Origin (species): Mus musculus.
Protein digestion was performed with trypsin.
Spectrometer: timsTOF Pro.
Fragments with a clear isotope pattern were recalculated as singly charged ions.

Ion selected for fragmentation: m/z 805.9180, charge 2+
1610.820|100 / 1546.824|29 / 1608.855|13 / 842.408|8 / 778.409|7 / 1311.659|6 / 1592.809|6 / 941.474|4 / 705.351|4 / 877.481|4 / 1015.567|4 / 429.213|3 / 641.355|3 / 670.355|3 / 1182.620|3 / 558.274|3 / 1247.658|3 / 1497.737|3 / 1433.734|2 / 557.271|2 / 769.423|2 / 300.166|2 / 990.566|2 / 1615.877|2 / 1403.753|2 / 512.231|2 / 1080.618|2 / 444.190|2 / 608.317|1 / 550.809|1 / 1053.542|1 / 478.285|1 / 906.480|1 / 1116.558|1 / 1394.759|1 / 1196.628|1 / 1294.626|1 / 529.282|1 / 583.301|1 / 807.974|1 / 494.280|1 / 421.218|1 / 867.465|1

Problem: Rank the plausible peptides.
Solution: LWEQLVHFHVM[Oxidation]R 99%

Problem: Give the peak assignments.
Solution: 300.17 [b2], 421.22 [y3], 429.21 [b3], 444.19 [internal WEQ], 494.28 [y4-CH4SO], 557.27 [b4], 558.27 [y4], 583.30 [y9-NH3²⁺], 670.36 [b5], 705.35 [y5], 769.42 [b6], 778.41 [y6-CH4SO], 842.41 [y6], 877.48 [y7-CH4SO], 906.48 [b7], 941.47 [y7], 990.57 [y8-CH4SO], 1053.54 [b8], 1182.62 [y9], 1247.66 [y10-CH4SO], 1294.63 [y10-NH3], 1311.66 [y10], 1433.73 [y11-CH4SO], 1497.74 [y11], 1610.82 [precursor]

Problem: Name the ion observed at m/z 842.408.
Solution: It is y6 at m/z 842.408: the last 6 residues (HFHVMR), charge 1+.

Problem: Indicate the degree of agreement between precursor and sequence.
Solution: The deviation from the calculated m/z of 805.9167 is +1.7 ppm.

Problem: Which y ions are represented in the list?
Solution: y3, y4, y5, y6, y7, y9, y10 and y11.